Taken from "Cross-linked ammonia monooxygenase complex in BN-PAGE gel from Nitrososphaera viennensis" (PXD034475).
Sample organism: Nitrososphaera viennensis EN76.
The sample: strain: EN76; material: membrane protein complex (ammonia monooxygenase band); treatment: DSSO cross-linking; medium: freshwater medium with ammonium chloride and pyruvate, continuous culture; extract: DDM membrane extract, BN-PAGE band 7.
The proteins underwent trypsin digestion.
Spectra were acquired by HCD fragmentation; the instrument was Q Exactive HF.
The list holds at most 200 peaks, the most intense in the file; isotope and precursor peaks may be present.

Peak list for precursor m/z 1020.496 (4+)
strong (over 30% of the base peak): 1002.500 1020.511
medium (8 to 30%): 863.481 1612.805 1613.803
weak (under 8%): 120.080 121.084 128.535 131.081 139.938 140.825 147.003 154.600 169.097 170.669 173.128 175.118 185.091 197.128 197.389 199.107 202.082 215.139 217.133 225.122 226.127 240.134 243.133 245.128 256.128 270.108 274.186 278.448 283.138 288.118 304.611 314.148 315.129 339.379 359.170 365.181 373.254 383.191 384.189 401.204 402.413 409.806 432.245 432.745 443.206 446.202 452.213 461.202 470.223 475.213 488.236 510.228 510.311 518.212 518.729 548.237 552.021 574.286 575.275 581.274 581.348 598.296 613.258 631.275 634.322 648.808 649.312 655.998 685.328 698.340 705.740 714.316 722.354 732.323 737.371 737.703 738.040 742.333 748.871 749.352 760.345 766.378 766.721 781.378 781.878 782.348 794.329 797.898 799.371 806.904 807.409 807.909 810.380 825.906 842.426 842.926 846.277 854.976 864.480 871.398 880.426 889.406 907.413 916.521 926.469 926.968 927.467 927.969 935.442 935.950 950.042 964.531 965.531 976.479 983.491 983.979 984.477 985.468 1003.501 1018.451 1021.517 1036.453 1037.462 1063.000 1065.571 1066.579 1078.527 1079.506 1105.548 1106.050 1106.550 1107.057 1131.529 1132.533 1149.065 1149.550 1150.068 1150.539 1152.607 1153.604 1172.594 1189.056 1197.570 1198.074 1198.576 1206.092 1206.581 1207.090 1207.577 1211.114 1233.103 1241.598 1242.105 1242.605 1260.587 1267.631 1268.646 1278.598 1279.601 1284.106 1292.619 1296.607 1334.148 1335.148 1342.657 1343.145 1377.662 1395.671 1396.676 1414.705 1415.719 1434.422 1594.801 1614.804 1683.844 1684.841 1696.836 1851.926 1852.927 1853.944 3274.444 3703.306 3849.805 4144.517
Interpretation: EIGTSSGQFELFVTTANSPFNPAAPTFDSTTPANAHVVR (confident)
Matched intensity: 47% | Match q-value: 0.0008 | Protein match: Uncharacterized protein (NVIE_016740, A0A060HS03) | Location: 102-140 | Organism: Nitrososphaera viennensis | Precursor neutral mass: 4077.955 Da | Residues whose order the peaks leave open: E1-I2, G3-T4, S6-Q8, P19-F20, P22-A23, P25-T26, P32-N34
Peaks accounted for: 863.48 -> y8, 1612.81 -> y15, 1613.80 -> y15 iso1, 926.47 -> y18^2+, 1106.05 -> y21^2+ iso1, 1105.55 -> y21^2+, 926.97 -> y18^2+ iso1, 120.08 -> immonium F, 1149.55 -> b11, 1106.55 -> y21^2+ iso2, 806.90 -> y15^2+, 215.14 -> a2, 1206.09 -> y23^2+, 864.48 -> y8 iso1, 175.12 -> y1, 359.17 -> int(PFN), 807.41 -> y15^2+ iso1, 1614.80 -> y15 iso2, 1152.61 -> y11, 1036.45 -> b10, 432.25 -> y8^2+, 1852.93 -> y18 iso1, 1296.61 -> b12, 964.53 -> y9, 1683.84 -> y16, 1267.63 -> y12, 842.43 -> y16^2+, 1242.11 -> y24^2+ iso1, 1851.93 -> y18, 461.20 -> int(PTFD), 907.41 -> b9, 1684.84 -> y16 iso1, 1242.61 -> y24^2+ iso2, 383.19 -> b4-18, 737.70 -> y21^3+ iso1, 1037.46 -> b10 iso1, 1241.60 -> y24^2+, 598.30 -> int(PFNPAA), 446.20 -> int(NSPF), 807.91 -> y15^2+ iso2, 1149.07 -> y22^2+, 1153.60 -> y11 iso1, 1065.57 -> y10, 1131.53 -> b11-18, 1395.67 -> b13, 927.47 -> y18^2+ iso2, 1278.60 -> b12-18, 169.10 -> int(PA), 185.09 -> int(SP), 1414.71 -> y13, 240.13 -> int(PAA), 1853.94 -> y18 iso2, 581.35 -> y5, 283.14 -> int(NPA), 1197.57 -> y23-17^2+, 889.41 -> b9-18, 842.93 -> y16^2+ iso1, 1396.68 -> b13 iso1, 1334.15 -> y26-17^2+, 1132.53 -> b11-18 iso1, 243.13 -> b2, 1107.06 -> y21^2+ iso3, 737.37 -> y21^3+, 510.31 -> y4, 373.25 -> y3, 760.35 -> b8, 1279.60 -> b12-18 iso1, 1018.45 -> b10-18, 965.53 -> y9 iso1, 225.12 -> b2-18, 983.49 -> y19^2+, 1198.07 -> y23-17^2+ iso1, 217.13 -> int(PF-28), 1233.10 -> y24-17^2+, 1415.72 -> y13 iso1, 738.04 -> y21^3+ iso2, 202.08 -> int(NS), 1342.66 -> y26^2+, 432.75 -> y8^2+ iso1, 742.33 -> b8-18, 199.11 -> int(PT), 1377.66 -> b13-18, 245.13 -> int(PF), 1594.80 -> y15-18, 470.22 -> b5-18, 797.90 -> y15-18^2+, 634.32 -> y12^2+, 927.97 -> y18^2+ iso3, 548.24 -> int(PTFDS), 1066.58 -> y10 iso1, 1198.58 -> y23-17^2+ iso2, 121.08 -> immonium F iso1, 488.24 -> b5, 274.19 -> y2, 384.19 -> int(TPAN), 766.38 -> y22^3+, 401.20 -> b4, 656.00 -> y19^3+